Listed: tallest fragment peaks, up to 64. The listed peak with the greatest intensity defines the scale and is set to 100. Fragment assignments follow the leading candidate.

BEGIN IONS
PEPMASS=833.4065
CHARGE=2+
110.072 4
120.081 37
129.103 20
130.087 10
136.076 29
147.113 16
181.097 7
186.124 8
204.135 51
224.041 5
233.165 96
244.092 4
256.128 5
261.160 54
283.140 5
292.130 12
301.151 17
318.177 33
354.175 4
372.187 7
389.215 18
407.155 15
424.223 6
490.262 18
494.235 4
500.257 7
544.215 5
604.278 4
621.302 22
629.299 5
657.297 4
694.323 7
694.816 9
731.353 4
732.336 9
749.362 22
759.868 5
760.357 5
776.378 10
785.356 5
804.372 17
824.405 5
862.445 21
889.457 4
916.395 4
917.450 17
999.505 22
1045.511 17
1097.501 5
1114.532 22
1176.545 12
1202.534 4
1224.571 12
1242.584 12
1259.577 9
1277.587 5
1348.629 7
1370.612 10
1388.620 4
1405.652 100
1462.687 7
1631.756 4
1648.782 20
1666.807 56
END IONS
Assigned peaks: 147.113 [y1] | 204.135 [y2] | 318.177 [y3] | 389.215 [y4] | 490.262 [y5] | 621.302 [y6] | 749.362 [y7] | 862.445 [y8] | 999.505 [y9] | 500.257 [y9++] | 1114.532 [y10] | 1242.584 [y11] | 1405.652 [y12] | 759.868 [y13++] | 261.160 [b2] | 424.223 [b3] | 804.372 [b6] | 917.450 [b7] | 1045.511 [b8] | 1176.545 [b9] | 1277.587 [b10] | 1348.629 [b11] | 1462.687 [b12] | 760.357 [b13++] | 129.103 [y1-H2O] | 130.087 [y1-NH3] | 186.124 [y2-H2O] | 301.151 [y3-NH3] | 372.187 [y4-NH3] | 604.278 [y6-NH3] | 731.353 [y7-H2O] | 732.336 [y7-NH3] | 1097.501 [y10-NH3] | 1224.571 [y11-H2O] | 1388.620 [y12-NH3] | 694.323 [y12-H2O++] | 694.816 [y12-NH3++] | 1259.577 [b10-H2O] | 233.165 [a2] | 776.378 [a6] | 889.457 [a7] | 824.405 [precursor-H2O++] | 244.092 [QD internal] | 292.130 [YQ internal] | 407.155 [YQD internal] | 494.235 [QDHI internal] | 544.215 [YQDH internal] | 110.072 [immonium H] | 120.081 [immonium F] | 136.076 [immonium Y]
Call: FIYQDHIQMTANGK
Match confidence: secure
Formula: C74H112N20O22S; Monoisotopic mass: 1664.7981 Da; Error: +0.2 ppm; Backbone bonds with an ion: 13 of 13; Protein: D-alanine--D-alanyl carrier protein ligase (dltA, P39581); Residues: 478-491

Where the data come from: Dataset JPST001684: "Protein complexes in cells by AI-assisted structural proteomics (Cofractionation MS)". The sample was obtained from Bacillus subtilis subsp. subtilis str. 168. Sample details: strain: 168. The proteins had been digested by trypsin. Spectrometer: Q Exactive.